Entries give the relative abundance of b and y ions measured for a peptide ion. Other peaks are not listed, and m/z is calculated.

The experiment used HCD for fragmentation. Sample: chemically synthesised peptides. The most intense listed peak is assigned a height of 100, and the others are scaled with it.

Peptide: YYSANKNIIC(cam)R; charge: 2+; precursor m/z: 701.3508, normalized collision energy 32
175.119 12 y1
327.134 28 b2
335.150 17 y2
414.166 16 b3
448.234 23 y3
459.253 9 y7++
494.771 12 y8++
538.287 74 y9++
561.318 22 y4
619.819 43 y10++
675.361 61 y5
803.456 32 y6
917.499 46 y7
954.468 5 b8
988.536 25 y8
1067.552 2 b9
1075.568 100 y9
1238.631 6 y10

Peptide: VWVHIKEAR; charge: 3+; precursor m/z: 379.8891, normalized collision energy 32
175.119 23 y1
246.156 21 y2
252.150 3 y4++
286.155 6 b2
308.692 2 y5++
375.199 16 y3
377.222 100 y6++
426.756 22 y7++
503.294 68 y4
519.796 11 y8++
616.378 73 y5
753.437 36 y6
852.505 4 y7

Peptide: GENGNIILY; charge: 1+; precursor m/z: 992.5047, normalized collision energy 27
187.071 2 b2
295.165 7 y2
301.114 5 b3
358.136 5 b4
408.249 2 y3
472.179 19 b5
521.333 2 y4
585.263 100 b6
698.347 70 b7
806.441 1 y7
811.431 32 b8

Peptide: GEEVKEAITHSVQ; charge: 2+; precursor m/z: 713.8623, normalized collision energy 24
147.076 13 y1
187.071 13 b2
246.145 4 y2
316.114 27 b3
333.177 6 y3
415.182 18 b4
470.236 13 y4
506.775 4 y9++
543.277 3 b5
547.777 31 b10++
556.309 12 y10++
571.283 24 y5
591.293 76 b11++
620.830 12 y11++
640.828 100 b12++
672.320 9 b6
684.367 10 y6
685.352 4 y12++
743.357 12 b7
755.405 10 y7
856.441 21 b8
884.447 14 y8
957.489 11 b9
1012.542 16 y9
1094.548 14 b10
1111.611 5 y10
1181.580 4 b11
1280.648 6 b12

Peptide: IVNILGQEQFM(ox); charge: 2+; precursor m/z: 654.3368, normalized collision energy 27
166.053 78 y1
213.160 22 b2
313.122 100 y2
327.203 96 b3
440.287 78 b4
441.180 17 y3
553.371 24 b5
570.223 16 y4
610.392 6 b6
698.281 7 y5
738.451 12 b7
755.303 57 y6
867.493 11 b8
868.387 40 y7
981.471 8 y8
995.552 12 b9
1095.514 10 y9
1142.620 11 b10

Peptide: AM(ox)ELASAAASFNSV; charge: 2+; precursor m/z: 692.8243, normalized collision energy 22
118.086 10 y1
205.118 99 y2
219.080 45 b2
319.161 70 y3
348.122 58 b3
461.206 74 b4
466.230 30 y4
532.244 97 b5
553.262 100 y5
619.276 46 b6
624.299 77 y6
690.313 78 b7
695.336 73 y7
761.350 79 b8
766.373 34 y8
832.387 89 b9
853.405 51 y9
919.419 42 b10
924.442 21 y10
1066.487 7 b11
1180.530 29 b12

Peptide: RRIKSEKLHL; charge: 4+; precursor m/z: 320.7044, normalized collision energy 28
132.102 27 y1
157.108 10 b2++
213.650 2 b3++
214.478 2 b5+++
255.674 2 y4++
269.161 30 y2
277.698 12 b4++
300.191 5 b7+++
337.886 2 b8+++
375.236 4 y9+++
382.245 17 y3
383.572 100 b9+++
385.735 19 b6++
426.294 2 b3
449.783 19 b7++
506.325 11 b8++
510.340 5 y4
770.463 2 b6

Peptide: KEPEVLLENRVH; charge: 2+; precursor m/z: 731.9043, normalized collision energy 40
156.077 79 y1
255.145 15 y2
258.145 27 b2
384.212 4 y6++
440.754 6 y7++
484.240 4 b4
490.288 4 y8++
525.289 73 y4
583.309 2 b5
603.336 10 y10++
654.332 65 y5
767.416 96 y6
880.500 100 y7
979.568 60 y8
1108.611 25 y9
1205.664 67 y10
1334.706 6 y11

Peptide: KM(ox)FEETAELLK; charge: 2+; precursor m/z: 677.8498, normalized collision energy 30
147.113 64 y1
260.197 50 y2
276.138 24 b2
373.281 28 y3
423.206 4 b3
427.192 4 b7++
491.713 9 b8++
502.324 12 y4
548.255 4 b9++
552.249 7 b4
573.361 11 y5
604.797 2 b10++
613.802 12 y10++
674.408 20 y6
681.291 7 b5
782.339 6 b6
803.451 30 y7
853.376 16 b7
932.494 34 y8
982.419 58 b8
1079.562 100 y9
1095.503 46 b9
1208.587 20 b10
1226.597 44 y10

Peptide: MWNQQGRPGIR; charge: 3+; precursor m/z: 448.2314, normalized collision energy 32
175.119 12 y1
318.127 5 b2
328.204 4 y6++
392.233 5 y7++
442.277 14 y4
456.262 12 y8++
513.284 100 y9++
606.323 80 y10++

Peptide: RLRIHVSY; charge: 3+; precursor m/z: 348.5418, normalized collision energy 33
182.081 35 y1
213.650 13 b3++
269.113 11 y2
270.192 6 b2
338.722 100 b5++
388.256 6 b6++
426.294 2 b3
431.772 4 b7++
539.378 9 b4
676.437 5 b5

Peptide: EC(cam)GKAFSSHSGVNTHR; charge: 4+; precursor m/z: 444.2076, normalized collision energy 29
156.593 12 y2++
175.119 75 y1
207.116 38 y3++
264.138 25 y4++
290.081 12 b2
303.155 50 y8+++
312.178 100 y2
332.165 12 y9+++
342.183 12 y6++
385.699 75 y7++
413.226 88 y3
454.228 50 y8++
495.583 50 y14+++
497.744 38 y9++
527.268 100 y4
541.260 75 y10++
548.927 50 y15+++
614.794 50 y11++
650.313 75 y12++
681.299 12 b13++
683.358 38 y6
770.390 62 y7

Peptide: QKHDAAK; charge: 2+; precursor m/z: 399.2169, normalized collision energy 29
147.113 91 y1
218.150 23 y2
257.161 2 b2
271.140 26 y5++
289.187 49 y3
326.164 7 b6++
335.188 3 y6++
404.214 41 y4
509.247 3 b4
541.273 100 y5
651.321 14 b6
669.368 9 y6